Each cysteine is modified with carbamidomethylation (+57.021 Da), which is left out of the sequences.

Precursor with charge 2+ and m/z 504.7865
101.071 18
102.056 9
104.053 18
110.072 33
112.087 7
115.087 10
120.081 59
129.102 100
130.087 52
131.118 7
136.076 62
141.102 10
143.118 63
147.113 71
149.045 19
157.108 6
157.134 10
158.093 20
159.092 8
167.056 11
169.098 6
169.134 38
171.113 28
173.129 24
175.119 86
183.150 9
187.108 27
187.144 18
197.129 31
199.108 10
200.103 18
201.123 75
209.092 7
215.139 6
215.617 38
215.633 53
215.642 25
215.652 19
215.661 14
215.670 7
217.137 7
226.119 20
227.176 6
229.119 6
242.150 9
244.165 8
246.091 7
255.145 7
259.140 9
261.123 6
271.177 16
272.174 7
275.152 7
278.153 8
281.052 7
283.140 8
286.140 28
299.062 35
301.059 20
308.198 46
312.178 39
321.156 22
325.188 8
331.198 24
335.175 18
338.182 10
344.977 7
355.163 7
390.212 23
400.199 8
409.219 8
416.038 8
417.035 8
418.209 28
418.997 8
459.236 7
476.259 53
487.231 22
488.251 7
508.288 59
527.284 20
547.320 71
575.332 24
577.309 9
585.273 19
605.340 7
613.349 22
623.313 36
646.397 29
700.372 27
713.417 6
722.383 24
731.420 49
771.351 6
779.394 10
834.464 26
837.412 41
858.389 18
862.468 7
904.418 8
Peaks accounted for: y1-H2O+ 129.102; y1+ 147.113; y5+ 547.320; imm(F) 120.081; y1-NH3+ 130.087; b7+ 731.420; y8-H2O+ 834.464; b5+ 575.332; y3+ 335.175; imm(M) 104.053; y2+ 278.153; b8+ 862.468; imm(R-NH3) 112.087; y2-NH3+ 261.123; b7-H2O+ 713.417
Best hit: RGFTLVGMK
P(correct): 98%
Modifications: none; Molecular formula: C45H77N13O11S; Theoretical neutral mass: 1007.5586 Da; Precursor error: -0.2 ppm; Bonds covered: 5 of 8; Protein match: Nucleoside diphosphate kinase, mitochondrial (NME4, O00746); Species: Homo sapiens; Order not shown by the fragments: R1-T4

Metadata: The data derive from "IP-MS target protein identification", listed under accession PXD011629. Experimental condition: material: SDS-PAGE gel band of immunoprecipitate; treatment: immunoprecipitation with monoclonal antibody; extract: antibody pull-down, in-gel digest. The protease used was trypsin. Note that fragmentation was by HCD.